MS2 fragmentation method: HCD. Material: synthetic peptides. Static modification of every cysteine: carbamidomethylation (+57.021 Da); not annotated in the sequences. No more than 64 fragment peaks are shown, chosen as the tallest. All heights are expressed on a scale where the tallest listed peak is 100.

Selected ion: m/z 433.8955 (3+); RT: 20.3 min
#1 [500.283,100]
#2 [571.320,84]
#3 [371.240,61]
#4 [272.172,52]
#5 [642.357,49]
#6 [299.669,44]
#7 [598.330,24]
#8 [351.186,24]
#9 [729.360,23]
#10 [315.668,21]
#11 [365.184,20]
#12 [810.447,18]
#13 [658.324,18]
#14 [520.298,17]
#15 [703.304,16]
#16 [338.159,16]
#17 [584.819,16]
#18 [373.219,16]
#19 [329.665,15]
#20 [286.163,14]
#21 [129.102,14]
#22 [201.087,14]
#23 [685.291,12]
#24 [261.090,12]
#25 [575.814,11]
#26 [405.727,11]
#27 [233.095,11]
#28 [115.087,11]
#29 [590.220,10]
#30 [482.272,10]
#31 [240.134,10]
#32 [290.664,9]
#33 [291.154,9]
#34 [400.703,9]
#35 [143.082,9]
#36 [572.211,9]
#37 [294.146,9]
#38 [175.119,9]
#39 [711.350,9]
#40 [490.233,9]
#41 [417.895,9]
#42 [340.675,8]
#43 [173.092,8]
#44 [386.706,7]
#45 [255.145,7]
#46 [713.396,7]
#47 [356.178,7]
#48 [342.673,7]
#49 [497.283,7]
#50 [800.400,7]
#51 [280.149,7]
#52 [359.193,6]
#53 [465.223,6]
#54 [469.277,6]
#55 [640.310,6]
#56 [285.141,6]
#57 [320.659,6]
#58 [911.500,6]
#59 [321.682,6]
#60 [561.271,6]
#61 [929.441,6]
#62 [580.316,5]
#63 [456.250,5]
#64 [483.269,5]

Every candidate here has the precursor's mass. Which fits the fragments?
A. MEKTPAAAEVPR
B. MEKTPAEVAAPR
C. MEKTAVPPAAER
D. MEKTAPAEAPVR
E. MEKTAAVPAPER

The answer is A, MEKTPAAAEVPR. Counting the matched b and y ions gives 26 for A, 16 for B, 10 for C, 21 for D and 10 for E.

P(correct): 99%
Peak assignments: y1 (175.119), y2 (272.172), y3 (371.240), y4 (500.283), y5 (571.320), y5 2+ (286.163), y6 (642.357), y6 2+ (321.682), y7 (713.396), y8 (810.447), y8 2+ (405.727), y9 (911.500), y9 2+ (456.250), y10 2+ (520.298), y11 2+ (584.819), b2 (261.090), b4 (490.233), b5 2+ (294.146), b6 (658.324), b6 2+ (329.665), b7 (729.360), b7 2+ (365.184), b8 (800.400), b8 2+ (400.703), b9 (929.441), b9 2+ (465.223), y2-NH3 (255.145), y4-H2O (482.272), y11-H2O 2+ (575.814), b5-H2O 2+ (285.141), b6-H2O (640.310), b6-H2O 2+ (320.659), b7-H2O (711.350), b7-H2O 2+ (356.178), a2 (233.095), int(AA-CO) (115.087), int(AA) (143.082), int(AE-CO) (173.092), int(AE) (201.087), int(PAA) (240.134), int(EKT) (359.193)